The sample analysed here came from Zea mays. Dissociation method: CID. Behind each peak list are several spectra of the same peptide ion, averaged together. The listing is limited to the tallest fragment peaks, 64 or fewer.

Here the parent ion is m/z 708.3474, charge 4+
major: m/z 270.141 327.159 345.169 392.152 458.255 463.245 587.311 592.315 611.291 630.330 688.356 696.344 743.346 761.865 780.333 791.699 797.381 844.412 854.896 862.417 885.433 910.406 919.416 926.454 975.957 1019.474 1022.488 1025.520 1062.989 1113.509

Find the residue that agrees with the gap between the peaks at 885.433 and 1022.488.
The separation is 137.055, consistent with histidine (H) at residue mass 137.059.

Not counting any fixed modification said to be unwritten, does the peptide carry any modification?
Modifications to report: none.

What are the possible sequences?
1. SSLGLFTSSLEDAMGIAQHHDAVSGTAK (0.99)

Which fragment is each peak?
270.141 (b3-H2O), 327.159 (b4-H2O), 345.169 (b4), 458.255 (b5), 463.245 (y5), 587.311 (b6-H2O), 611.291 (y12²⁺), 688.356 (b7-H2O), 696.344 (y14²⁺), 761.865 (y15²⁺), 791.699 (y23³⁺), 797.381 (y16²⁺), 854.896 (y17²⁺), 862.417 (b9-H2O), 885.433 (y9), 910.406 (y18-H2O²⁺), 919.416 (y18²⁺), 975.957 (y19²⁺), 1019.474 (y20²⁺), 1022.488 (y10), 1062.989 (y21²⁺), 1113.509 (y22²⁺)

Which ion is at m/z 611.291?
mz=611.291; ion=y12²⁺; description=the last 12 residues (AQHHDAVSGTAK), charge 2+

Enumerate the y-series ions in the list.
y5, y9, y10, y12, y14, y15, y16, y17, y18, y19, y20, y21, y22 and y23.

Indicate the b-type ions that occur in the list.
b4 and b5.